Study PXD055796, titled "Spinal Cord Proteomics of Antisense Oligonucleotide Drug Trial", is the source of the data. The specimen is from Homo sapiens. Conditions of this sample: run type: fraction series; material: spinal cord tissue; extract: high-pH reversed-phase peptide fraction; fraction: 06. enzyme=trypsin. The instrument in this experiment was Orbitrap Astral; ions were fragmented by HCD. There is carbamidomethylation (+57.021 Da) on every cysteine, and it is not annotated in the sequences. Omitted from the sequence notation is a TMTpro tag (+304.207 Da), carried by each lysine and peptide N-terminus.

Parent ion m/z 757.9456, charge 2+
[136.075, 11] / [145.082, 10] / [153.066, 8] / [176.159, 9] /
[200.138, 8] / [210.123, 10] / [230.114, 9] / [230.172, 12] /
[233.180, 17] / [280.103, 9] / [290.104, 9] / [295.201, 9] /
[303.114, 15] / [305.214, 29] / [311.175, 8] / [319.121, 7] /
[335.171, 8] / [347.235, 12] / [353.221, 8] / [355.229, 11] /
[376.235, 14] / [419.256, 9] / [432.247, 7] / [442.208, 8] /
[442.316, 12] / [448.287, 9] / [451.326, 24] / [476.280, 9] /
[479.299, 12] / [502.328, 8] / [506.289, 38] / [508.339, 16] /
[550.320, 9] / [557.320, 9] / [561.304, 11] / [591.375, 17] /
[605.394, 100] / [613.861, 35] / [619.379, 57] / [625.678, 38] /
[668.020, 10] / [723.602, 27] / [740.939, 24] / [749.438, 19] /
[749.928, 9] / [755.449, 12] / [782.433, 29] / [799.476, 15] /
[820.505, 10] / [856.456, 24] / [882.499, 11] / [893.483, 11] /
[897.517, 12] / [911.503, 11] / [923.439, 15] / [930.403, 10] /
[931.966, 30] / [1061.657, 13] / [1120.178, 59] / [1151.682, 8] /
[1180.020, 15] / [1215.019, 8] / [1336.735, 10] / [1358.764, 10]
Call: SNLYQPGK, probability 0.95
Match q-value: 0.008
Source protein: Contactin-associated protein-like 4 (CNTNAP4, Q9C0A0)
Location: 430-437
Order not fixed by the main ion series: S1-N2
Peaks accounted for:
- 605.394: y3
- 619.379: b3
- 506.289: b2
- 782.433: b4
- 305.214: intact tag
- 451.326: y1
- 749.438: parent-NH3(2+)
- 591.375: a3
- 508.339: y2
- 136.075: immonium Y
- 893.483: b5-NH3